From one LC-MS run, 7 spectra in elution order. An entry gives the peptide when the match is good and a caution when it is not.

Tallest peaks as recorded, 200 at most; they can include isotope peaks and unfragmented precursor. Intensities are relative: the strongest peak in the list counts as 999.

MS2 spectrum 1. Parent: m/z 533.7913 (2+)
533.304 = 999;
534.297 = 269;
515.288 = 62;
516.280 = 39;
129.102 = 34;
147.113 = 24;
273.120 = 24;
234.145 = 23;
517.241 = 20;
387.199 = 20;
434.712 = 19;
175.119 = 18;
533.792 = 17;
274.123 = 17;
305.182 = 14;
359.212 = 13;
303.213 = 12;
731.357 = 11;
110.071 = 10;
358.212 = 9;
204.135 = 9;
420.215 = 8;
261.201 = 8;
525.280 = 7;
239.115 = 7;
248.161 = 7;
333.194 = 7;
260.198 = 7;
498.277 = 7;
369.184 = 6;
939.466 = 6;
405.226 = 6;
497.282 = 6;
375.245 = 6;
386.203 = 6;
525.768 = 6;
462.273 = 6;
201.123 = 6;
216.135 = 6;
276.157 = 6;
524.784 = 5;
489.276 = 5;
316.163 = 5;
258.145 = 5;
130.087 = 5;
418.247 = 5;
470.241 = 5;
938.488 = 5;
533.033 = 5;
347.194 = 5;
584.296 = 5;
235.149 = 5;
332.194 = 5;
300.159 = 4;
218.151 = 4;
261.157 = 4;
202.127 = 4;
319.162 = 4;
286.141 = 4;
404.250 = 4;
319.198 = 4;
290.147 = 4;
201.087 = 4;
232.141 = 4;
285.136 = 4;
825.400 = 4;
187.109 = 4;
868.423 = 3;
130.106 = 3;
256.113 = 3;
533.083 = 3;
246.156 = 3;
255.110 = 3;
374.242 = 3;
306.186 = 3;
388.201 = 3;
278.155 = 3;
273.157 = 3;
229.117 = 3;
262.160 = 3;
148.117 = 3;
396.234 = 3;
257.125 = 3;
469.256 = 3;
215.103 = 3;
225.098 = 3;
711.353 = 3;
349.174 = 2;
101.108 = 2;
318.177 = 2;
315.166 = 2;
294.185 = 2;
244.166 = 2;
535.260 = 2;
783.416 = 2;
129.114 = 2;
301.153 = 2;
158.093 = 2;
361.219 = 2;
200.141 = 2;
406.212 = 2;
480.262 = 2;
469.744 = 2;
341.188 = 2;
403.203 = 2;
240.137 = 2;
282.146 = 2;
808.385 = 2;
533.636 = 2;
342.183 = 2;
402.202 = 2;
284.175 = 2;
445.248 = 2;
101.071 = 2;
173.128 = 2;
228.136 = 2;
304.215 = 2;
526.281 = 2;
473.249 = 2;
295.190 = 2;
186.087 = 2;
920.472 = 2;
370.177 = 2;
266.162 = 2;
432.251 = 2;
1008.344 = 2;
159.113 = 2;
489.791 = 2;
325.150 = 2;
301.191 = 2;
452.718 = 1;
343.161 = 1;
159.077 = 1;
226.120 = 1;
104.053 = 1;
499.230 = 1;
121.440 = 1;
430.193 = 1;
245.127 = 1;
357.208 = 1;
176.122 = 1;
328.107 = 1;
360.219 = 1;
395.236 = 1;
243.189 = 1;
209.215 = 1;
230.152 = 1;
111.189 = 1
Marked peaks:
y1 +K: 147.113
y2 +H: 284.175
y6: 711.353
y7 +N: 825.400
y8 +L: 938.488
y8^2+: 469.744
b7: 783.416
b8 +H: 920.472
y1-H2O: 129.102
y1-NH3: 130.087
y2-H2O: 266.162
y7-NH3: 808.385
a1: 101.108
parent-H2O^2+: 524.784
parent-NH3^2+: 525.280
parent^2+: 533.792
imm(Q): 101.071
imm(H): 110.071
y1-H2O 13C: 130.106
y1 13C: 148.117
Leading candidate: KLNNANQHK [0.45]

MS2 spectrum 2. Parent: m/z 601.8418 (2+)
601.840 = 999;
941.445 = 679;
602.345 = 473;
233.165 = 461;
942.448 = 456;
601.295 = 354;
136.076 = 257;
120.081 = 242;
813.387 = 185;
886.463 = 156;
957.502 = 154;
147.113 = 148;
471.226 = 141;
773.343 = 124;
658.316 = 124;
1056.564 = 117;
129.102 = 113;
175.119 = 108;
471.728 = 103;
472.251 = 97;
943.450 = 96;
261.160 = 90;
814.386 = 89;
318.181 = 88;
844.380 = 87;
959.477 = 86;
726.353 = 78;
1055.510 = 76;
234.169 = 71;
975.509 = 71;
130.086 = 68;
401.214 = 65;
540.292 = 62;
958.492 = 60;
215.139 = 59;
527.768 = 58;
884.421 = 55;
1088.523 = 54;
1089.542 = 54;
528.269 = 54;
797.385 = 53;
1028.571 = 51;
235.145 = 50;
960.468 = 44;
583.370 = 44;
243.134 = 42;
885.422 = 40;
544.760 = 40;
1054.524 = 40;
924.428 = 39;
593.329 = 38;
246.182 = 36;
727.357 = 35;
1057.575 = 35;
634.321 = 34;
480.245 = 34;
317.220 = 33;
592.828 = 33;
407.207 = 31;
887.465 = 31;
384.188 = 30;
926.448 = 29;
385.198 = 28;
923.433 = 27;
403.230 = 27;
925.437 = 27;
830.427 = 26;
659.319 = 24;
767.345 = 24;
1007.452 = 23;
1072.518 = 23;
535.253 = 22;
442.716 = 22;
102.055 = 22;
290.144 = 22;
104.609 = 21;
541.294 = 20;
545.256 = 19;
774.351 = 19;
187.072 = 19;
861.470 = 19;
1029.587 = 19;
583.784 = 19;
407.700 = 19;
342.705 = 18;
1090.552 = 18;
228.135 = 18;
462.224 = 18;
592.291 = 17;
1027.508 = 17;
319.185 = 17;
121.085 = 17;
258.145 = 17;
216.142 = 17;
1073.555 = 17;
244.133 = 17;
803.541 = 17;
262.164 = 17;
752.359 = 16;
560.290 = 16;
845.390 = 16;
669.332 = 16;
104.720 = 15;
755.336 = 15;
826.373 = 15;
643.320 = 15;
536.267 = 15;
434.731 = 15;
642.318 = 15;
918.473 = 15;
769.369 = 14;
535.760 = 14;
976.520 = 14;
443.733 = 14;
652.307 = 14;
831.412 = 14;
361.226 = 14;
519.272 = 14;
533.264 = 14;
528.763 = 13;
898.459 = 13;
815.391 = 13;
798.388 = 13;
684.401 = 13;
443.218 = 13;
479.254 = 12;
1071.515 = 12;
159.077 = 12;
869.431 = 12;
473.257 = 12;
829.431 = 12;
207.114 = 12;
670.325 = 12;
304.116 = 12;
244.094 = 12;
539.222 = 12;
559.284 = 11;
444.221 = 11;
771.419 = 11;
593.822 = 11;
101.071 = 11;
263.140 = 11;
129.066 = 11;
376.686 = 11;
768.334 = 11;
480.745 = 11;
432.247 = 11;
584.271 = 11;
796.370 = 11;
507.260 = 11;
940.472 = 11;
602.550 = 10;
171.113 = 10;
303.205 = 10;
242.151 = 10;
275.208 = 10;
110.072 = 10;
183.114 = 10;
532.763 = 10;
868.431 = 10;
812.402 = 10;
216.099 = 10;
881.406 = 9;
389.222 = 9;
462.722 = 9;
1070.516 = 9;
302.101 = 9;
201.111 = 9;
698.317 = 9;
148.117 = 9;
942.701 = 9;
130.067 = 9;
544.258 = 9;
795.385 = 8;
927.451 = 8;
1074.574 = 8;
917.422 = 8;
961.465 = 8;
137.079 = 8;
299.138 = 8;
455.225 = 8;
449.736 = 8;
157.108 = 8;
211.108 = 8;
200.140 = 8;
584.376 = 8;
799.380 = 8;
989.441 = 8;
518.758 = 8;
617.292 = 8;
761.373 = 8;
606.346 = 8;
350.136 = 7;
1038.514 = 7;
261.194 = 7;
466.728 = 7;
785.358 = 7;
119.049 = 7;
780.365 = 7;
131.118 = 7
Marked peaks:
y1 +K: 147.113
y2 +V: 246.182
y3 +A: 317.220
y4 +D: 432.247
y5 +S: 519.272
b6: 684.401
b6^2+: 342.705
b8 +SD: 886.463
b8^2+: 443.733
b9 +A: 957.502
b9^2+: 479.254
b10 +V: 1056.564
y1-H2O: 129.102
y1-NH3: 130.086
y10-H2O: 1028.571
b8-NH3: 869.431
b8-H2O^2+: 434.731
b9-NH3: 940.472
parent-H2O^2+: 592.828
parent-NH3^2+: 593.329
parent^2+: 601.840
imm(E): 102.055
y1 13C: 148.117
parent^2+ 13C: 602.345
b8 13C: 887.465
b10 13C: 1057.575
Leading candidate: RIEAITSDAVK [0.40]
Probable second peptide in the scan: FIGASGEHIDR, 2+, precursor 601.30. Ions: y1 175.119, b2 261.160, y2 290.144, b3 318.181, y3 403.230, y4 540.292, y5 669.332, y6 726.353, y7 813.387, y8 884.421, y9 941.445, y10 1054.524

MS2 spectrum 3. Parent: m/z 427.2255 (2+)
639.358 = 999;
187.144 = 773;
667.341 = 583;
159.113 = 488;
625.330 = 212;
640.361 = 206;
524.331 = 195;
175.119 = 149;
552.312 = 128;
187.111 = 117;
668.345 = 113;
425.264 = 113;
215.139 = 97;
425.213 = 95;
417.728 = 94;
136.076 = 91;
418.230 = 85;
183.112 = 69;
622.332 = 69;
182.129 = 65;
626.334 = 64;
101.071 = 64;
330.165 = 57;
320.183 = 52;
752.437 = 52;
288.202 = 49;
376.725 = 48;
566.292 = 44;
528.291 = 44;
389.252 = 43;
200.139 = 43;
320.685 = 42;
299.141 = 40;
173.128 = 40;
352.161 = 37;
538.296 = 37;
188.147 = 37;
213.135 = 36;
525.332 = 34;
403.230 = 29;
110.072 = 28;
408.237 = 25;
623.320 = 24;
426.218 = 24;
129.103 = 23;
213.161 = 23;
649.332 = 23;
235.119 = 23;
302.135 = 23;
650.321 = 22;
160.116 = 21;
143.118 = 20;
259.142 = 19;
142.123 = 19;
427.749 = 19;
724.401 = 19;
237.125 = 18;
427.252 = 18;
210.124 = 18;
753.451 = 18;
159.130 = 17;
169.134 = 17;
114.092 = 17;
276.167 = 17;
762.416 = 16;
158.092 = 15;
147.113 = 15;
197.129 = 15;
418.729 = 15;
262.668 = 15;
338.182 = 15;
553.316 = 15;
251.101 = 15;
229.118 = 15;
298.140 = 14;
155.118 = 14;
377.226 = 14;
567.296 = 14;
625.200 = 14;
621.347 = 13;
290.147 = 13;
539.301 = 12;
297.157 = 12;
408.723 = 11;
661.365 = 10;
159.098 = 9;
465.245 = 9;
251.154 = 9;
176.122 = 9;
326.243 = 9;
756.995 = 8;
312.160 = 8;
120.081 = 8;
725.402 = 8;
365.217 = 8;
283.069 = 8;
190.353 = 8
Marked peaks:
y1 +R: 175.119
y2 +T: 276.167
y3 +I: 389.252
y4 +Y: 552.312
y5 +D: 667.341
b3 +SVD: 302.135
y1-NH3: 158.092
y2-NH3: 259.142
y5-H2O: 649.332
y5-NH3: 650.321
a2: 159.113
imm(Y): 136.076
a2 13C: 160.116
y1 13C: 176.122
y4 13C: 553.316
y5 13C: 668.345
Leading candidate: SVDYITR [0.85]
Mods: none; Explained intensity: 27%; Species: Cellulophaga lytica
Probable second peptide in the scan: TIDVHIR, 2+, precursor 427.25. Ions: b2 215.139, y2 288.202, b3 330.165, y3 425.264, y4 524.331, b5 566.292, y5 639.358, y6 752.437

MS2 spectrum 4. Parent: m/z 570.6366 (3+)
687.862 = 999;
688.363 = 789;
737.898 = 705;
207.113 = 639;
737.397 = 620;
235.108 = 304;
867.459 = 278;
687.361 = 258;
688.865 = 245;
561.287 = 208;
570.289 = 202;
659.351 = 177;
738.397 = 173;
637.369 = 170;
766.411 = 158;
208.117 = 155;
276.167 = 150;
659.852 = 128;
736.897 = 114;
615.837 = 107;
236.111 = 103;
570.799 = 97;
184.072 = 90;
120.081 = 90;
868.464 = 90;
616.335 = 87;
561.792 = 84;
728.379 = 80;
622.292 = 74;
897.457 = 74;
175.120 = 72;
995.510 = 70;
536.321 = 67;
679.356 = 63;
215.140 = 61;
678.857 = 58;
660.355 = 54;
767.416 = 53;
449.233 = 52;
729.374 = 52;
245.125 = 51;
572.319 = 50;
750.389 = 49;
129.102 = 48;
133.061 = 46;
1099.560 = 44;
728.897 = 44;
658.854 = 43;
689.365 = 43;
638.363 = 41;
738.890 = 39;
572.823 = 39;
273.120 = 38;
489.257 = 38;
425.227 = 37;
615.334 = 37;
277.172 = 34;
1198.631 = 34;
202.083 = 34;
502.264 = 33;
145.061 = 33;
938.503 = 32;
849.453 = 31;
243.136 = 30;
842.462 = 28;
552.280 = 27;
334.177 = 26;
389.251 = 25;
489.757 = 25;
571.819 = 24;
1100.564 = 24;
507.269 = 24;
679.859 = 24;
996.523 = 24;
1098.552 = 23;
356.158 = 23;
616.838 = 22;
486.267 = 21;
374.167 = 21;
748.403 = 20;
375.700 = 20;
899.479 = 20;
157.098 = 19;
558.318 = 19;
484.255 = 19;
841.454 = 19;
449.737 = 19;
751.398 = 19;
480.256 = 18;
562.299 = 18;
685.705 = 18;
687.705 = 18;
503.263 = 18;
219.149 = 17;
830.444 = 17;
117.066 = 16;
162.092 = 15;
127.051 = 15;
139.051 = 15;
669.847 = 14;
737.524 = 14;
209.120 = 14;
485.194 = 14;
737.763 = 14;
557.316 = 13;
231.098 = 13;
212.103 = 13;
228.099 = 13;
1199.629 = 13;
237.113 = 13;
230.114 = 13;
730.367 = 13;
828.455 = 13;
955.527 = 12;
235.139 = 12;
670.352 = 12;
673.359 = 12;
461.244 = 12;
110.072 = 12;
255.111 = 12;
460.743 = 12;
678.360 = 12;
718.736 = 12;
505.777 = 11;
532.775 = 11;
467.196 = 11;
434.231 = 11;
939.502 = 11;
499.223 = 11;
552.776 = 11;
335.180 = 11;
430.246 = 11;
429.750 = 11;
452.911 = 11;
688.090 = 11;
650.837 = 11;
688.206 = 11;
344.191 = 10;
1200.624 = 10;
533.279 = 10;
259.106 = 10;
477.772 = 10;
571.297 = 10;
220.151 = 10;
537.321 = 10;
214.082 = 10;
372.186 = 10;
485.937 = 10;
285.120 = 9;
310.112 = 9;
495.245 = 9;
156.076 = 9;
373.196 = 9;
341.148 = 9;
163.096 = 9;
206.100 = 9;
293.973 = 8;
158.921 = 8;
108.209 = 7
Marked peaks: none
Leading candidate: no reliable match
Several fragments fit a peptide of similar m/z: GSGATETFTIR, 2+, precursor 570.29. Ions: b2 145.061, y1 175.120, b3 202.083, b4 273.120, b5 374.167, y3 389.251, y4 536.321, y5 637.369, y6 766.411, y7 867.459, y9 995.510

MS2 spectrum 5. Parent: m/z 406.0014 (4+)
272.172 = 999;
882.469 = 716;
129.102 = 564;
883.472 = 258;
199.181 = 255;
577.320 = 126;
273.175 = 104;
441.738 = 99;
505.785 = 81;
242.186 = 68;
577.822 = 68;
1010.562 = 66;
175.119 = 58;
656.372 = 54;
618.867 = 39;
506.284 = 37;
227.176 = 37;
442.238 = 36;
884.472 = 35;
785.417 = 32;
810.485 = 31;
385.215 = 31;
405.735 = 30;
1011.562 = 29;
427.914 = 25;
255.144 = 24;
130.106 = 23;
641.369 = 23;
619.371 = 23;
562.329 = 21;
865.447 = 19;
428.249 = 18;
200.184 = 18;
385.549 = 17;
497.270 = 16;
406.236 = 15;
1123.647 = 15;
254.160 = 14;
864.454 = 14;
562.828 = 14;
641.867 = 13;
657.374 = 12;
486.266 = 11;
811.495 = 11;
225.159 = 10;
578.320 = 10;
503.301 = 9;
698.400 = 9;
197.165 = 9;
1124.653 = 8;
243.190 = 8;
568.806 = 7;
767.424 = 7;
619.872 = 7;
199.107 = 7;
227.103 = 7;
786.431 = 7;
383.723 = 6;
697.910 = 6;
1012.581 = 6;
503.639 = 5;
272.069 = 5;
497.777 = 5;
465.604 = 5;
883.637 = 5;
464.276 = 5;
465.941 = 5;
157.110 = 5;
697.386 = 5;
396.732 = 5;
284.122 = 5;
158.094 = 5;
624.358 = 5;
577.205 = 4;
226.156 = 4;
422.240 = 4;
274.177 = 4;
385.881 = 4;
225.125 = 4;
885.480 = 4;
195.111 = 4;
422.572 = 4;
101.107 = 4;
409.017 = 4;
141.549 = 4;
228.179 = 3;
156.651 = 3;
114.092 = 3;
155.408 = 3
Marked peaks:
y1 +R: 175.119
y2 +P: 272.172
y8^2+: 464.276
y10^2+ +PE: 577.320
y10^3+: 385.215
y11^2+ +K: 641.369
y11^3+: 427.914
y12^2+ +L: 697.910
y12^3+: 465.604
y13^3+ +I: 503.301
b2 +LI: 227.176
y1-H2O: 157.110
y1-NH3: 158.094
y2-H2O: 254.160
y2-NH3: 255.144
y10-NH3^2+: 568.806
a2: 199.181
int PE-CO: 199.107
int KP: 226.156
int PE: 227.103
int LK: 242.186
int PEG: 284.122
int LTRD: 486.266
imm(K): 101.107
a2 13C: 200.184
b2 13C: 228.179
int LK 13C: 243.190
y2 13C: 273.175
y2 13C2: 274.177
y10^3+ 13C: 385.549
y10^3+ 13C2: 385.881
y11^3+ 13C: 428.249
y12^3+ 13C: 465.941
y13^3+ 13C: 503.639
y10^2+ 13C: 577.822
y10^2+ 13C2: 578.320
y11^2+ 13C: 641.867
Leading candidate: LILKPEGLLTRDPR [0.90]
Mods: none; Explained intensity: 45%; Species: Cellulophaga lytica

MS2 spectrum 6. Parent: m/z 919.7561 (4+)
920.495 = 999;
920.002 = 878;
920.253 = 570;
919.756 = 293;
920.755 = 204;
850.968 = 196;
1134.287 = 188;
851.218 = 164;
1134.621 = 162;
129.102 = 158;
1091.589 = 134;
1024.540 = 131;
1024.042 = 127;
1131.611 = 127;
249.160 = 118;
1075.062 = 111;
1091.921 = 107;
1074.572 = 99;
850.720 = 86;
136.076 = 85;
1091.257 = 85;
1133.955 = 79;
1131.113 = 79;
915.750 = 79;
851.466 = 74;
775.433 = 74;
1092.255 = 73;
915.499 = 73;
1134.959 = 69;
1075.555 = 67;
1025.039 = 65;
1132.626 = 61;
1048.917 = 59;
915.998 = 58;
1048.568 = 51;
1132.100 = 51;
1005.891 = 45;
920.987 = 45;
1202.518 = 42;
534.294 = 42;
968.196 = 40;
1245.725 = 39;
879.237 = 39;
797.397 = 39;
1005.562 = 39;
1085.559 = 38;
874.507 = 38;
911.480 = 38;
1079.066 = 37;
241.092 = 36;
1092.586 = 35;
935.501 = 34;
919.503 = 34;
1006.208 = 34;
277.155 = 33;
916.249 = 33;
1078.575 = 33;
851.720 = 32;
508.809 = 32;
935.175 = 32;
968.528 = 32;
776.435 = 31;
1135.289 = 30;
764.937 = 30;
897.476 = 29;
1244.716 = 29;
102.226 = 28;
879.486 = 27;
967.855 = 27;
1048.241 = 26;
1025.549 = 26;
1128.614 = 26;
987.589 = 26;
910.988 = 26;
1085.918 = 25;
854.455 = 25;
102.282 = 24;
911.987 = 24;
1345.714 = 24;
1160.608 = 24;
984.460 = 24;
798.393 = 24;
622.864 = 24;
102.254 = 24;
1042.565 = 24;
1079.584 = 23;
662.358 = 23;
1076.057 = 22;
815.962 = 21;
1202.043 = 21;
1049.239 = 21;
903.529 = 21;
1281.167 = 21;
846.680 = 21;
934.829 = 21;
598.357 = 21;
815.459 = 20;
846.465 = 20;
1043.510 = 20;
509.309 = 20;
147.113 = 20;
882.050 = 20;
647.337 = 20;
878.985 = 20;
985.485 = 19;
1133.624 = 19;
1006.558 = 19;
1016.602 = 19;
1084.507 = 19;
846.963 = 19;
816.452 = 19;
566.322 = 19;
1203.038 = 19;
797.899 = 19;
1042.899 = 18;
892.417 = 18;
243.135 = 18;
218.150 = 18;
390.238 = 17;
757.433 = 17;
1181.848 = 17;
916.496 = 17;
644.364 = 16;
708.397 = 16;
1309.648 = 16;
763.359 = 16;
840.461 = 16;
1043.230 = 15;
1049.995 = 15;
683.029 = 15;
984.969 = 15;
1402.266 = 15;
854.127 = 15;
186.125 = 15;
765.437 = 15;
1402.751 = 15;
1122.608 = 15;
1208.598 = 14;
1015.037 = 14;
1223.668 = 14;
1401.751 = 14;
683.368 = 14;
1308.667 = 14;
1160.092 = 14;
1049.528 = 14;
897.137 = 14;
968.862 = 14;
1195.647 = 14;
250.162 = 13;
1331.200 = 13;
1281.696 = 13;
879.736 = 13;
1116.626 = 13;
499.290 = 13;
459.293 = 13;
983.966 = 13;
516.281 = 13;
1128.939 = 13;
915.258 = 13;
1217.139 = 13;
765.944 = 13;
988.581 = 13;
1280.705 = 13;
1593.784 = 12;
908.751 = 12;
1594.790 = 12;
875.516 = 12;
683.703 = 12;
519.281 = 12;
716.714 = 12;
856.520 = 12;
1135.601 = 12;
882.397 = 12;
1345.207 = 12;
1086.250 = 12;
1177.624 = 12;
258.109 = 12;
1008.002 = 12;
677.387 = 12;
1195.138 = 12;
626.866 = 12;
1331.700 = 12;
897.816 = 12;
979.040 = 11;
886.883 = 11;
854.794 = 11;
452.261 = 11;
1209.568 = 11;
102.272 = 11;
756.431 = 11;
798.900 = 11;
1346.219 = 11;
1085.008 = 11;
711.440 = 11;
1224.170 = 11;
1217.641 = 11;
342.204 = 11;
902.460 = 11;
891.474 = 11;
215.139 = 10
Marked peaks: none
Leading candidate: not identified

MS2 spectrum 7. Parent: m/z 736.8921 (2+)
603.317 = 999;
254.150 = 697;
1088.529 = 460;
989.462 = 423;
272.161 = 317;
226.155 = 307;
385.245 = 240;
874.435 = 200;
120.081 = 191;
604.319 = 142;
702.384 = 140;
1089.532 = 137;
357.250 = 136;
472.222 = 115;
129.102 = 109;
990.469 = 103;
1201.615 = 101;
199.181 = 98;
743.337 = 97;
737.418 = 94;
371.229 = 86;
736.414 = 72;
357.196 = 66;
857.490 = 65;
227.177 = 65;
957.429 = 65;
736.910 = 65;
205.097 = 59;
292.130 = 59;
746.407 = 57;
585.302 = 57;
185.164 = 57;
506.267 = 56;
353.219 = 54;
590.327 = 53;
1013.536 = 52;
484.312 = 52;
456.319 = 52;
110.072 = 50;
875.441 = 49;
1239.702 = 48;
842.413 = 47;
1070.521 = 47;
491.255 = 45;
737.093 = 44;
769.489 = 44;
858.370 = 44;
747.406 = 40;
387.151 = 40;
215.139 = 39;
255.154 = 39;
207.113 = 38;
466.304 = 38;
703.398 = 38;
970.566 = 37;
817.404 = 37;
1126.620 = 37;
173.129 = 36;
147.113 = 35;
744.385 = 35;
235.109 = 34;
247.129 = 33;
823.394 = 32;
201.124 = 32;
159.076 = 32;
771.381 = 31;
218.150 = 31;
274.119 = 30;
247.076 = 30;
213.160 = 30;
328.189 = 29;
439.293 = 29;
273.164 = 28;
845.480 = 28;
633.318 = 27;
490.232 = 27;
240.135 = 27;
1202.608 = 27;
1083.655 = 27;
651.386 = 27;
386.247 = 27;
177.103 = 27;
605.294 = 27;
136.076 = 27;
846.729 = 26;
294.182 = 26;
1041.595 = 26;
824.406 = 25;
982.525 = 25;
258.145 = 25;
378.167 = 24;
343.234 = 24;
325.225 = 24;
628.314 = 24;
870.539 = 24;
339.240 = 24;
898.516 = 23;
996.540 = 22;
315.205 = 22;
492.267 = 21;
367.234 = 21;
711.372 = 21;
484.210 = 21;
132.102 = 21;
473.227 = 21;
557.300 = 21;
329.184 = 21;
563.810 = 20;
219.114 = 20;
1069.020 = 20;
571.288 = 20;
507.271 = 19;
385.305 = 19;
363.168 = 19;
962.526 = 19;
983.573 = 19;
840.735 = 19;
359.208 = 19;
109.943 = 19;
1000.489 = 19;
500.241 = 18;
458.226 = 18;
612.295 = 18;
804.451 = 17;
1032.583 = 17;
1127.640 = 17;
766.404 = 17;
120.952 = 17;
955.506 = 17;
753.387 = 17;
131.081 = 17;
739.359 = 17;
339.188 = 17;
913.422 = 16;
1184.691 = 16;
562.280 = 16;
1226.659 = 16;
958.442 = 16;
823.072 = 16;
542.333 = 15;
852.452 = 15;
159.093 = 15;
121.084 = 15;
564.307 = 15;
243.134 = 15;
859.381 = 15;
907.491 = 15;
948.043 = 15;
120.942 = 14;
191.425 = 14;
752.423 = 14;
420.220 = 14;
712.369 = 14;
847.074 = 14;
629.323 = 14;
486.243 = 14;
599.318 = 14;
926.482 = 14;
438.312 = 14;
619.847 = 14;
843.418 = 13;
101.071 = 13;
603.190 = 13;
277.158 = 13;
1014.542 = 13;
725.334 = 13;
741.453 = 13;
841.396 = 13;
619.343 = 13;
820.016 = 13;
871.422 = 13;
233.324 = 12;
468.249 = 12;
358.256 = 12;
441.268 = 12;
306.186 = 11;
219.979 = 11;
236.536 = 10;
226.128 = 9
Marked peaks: none
Leading candidate: no peptide assigned
Several fragments fit a peptide of similar m/z: KGPIFSNIILIDEINRAPAK, 3+, precursor 737.10. Ions: y1 147.113, y2 218.150, y3 315.205, b8 857.490, y8 898.516, b9 970.566, y9 1013.536, b10 1083.655, y10 1126.620, y11 1239.702

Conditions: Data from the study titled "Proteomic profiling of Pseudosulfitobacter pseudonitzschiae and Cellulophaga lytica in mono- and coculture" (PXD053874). Species listed for the study: Cellulophaga lytica and Pseudosulfitobacter pseudonitzschiae. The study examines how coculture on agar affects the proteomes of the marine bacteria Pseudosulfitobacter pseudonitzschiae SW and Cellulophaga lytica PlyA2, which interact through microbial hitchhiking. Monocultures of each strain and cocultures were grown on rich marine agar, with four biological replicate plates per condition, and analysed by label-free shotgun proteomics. Sample conditions: material: cells from agar colonies; medium: RMAR agar (1.2% agar). The digestion used trypsin. MS/MS on Orbitrap Exploris 480, fragmentation by HCD.